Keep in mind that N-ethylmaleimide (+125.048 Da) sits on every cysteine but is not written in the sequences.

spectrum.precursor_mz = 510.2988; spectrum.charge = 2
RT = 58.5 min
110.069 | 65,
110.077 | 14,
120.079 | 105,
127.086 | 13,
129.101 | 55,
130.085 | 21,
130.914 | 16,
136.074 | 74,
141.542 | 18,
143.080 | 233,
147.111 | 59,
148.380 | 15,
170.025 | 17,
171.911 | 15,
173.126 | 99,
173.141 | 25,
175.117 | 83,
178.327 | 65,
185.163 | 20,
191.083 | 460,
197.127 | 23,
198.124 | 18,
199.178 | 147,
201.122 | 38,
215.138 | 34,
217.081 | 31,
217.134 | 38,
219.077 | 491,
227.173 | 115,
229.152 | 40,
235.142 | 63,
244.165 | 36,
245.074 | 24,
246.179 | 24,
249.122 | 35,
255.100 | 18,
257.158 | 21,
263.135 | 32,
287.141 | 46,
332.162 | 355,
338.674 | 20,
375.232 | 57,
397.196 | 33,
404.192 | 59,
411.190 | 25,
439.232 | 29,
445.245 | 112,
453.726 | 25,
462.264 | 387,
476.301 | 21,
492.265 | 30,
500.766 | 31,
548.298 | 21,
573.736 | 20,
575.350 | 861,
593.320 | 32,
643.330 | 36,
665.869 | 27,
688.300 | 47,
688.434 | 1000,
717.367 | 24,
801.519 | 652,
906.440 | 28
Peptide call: SMIIISTVR
ID confidence: 0.99
Lower-ranked matches: none close
Error: -1.4 ppm; Explained intensity: 73%; Precursor neutral mass: 1018.583 Da
Peaks accounted for: 175.117 [y1], 375.232 [y3], 462.264 [y4], 575.350 [y5], 688.434 [y6], 801.519 [y7], 219.077 [b2], 332.162 [b3], 445.245 [b4], 257.158 [y2-NH3], 191.083 [a2], 173.126 [int. IS-CO], 199.178 [int. II-CO], 201.122 [int. IS], 227.173 [int. II]

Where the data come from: Species listed for the study: Yarrowia lipolytica and Rhodotorula toruloides. Recorded for this sample: strain: IFO0880; material: cells; method: label-free data-dependent acquisition, Orbitrap Fusion Lumos. Peptides were produced with trypsin as the protease. Acquired with HCD fragmentation.